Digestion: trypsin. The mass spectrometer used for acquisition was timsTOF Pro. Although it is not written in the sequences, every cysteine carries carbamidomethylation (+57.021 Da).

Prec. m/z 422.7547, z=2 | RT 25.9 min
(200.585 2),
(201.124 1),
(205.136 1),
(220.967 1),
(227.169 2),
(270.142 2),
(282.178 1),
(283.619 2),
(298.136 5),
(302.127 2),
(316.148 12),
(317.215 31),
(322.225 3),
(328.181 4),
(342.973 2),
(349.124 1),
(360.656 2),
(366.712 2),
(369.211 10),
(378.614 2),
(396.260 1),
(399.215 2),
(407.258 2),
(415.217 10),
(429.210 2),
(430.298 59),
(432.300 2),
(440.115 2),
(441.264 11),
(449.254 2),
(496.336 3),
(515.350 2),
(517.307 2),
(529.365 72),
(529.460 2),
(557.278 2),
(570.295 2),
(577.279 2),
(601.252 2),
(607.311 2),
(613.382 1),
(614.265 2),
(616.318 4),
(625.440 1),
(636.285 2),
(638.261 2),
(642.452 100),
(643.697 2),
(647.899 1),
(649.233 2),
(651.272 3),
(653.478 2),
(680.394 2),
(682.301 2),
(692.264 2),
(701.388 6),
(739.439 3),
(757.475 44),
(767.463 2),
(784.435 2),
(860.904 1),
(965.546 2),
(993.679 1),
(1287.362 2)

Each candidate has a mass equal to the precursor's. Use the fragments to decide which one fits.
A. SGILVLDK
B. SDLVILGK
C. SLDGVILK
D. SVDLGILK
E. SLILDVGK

Candidate B: SDLVILGK. How many b and y ions does each candidate match? 1 for A, 7 for B, 4 for C, 3 for D and 2 for E.

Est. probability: 0.99
What each peak is: 298.14 = b3-H2O+, 316.15 = b3+, 317.22 = y3+, 328.18 = int DLV, 415.22 = b4+, 430.30 = y4+, 441.26 = int DLVI, 529.37 = y5+, 642.45 = y6+, 680.39 = b7-H2O+, 757.48 = y7+